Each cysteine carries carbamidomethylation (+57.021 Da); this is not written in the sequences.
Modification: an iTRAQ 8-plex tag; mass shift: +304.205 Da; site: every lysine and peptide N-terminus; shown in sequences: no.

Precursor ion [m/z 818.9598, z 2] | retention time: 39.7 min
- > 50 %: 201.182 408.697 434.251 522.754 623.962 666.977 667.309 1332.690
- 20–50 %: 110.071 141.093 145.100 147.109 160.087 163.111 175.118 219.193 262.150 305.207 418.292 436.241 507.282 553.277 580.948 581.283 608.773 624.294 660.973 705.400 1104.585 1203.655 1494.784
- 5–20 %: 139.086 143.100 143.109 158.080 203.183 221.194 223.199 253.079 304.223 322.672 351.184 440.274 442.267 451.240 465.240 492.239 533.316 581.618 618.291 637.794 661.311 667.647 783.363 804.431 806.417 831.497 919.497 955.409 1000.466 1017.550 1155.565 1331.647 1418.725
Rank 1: EVSGEILITESR (prob. 99%)
PTMs: only the fixed ones
Molecular formula: C63[13C]7H121N18[15N]O25
Calculated mass: 1635.8986 Da
Error: +3.9 ppm
Share of listed intensity explained: 19%
Protein: Beta-1,3-glucan-binding protein (C7M84_006714, A0A3R7PKG4)
Order taken from the database: G4-E5, T9-E10
Annotation: 434.251 -> b1; 175.118 -> y1; 262.150 -> y2; 1203.655 -> y11; 1104.585 -> y10; 533.316 -> b2; 831.497 -> y7; 1017.550 -> y9; 919.497 -> b6; 492.239 -> y4; 806.417 -> b5

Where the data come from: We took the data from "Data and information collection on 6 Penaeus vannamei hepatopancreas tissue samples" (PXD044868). This one is from Penaeus vannamei. Recorded for this sample: material: hepatopancreas; treatment: white spot syndrome virus infection; time: 12 h post infection. The peptides come from proteins digested with trypsin. Recorded on Q Exactive HF.